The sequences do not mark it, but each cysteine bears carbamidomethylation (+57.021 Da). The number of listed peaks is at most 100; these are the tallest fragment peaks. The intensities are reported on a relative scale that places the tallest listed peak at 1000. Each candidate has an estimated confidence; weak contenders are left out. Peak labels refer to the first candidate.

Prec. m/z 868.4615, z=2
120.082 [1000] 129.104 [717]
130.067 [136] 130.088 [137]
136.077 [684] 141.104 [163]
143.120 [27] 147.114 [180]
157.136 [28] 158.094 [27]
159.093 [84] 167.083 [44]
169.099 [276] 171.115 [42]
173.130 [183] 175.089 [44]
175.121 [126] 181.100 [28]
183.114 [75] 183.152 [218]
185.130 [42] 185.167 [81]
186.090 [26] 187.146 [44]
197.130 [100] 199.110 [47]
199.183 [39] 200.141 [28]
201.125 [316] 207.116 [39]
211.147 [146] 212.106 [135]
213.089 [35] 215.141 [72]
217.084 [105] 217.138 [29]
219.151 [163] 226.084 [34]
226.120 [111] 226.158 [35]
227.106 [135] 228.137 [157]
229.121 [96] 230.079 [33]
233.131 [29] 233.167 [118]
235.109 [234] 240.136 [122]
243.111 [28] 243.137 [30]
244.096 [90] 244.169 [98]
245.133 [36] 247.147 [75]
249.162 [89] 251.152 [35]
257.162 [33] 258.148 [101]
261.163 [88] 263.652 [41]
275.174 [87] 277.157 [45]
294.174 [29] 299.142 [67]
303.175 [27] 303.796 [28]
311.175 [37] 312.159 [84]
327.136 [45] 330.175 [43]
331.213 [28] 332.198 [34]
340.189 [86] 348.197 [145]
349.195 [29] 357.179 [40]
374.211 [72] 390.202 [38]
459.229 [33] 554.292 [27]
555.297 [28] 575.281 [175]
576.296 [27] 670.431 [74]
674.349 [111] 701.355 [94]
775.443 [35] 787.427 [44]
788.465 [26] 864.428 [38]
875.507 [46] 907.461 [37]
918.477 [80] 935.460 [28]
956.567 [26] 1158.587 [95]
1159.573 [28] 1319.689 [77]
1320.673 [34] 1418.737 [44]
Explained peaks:
147.114: y1
275.174: y2
390.202: y3
575.281: y5
674.349: y6
787.427: y7
918.477: y8
201.125: b2
348.197: b3
129.104: y1-H2O
130.088: y1-NH3
257.162: y2-H2O
258.148: y2-NH3
183.114: b2-H2O
173.130: a2
357.179: internal IEN
120.082: imm F
349.195: b3 M+1
Top hit: SLFIENIMIVGQDQK via the M+1 peak (confidence 50%); else SLFIEN(+0.98)IMIVGQDQK (confidence 40%)
The 1 Da shift has two readings: isotope or deamidation.
Measured neutral mass: 1734.908 Da (M+1 peak)

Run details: Source organism: Borreliella burgdorferi. Sample details: strain: B31; time: stationary phase; method: Q Exactive.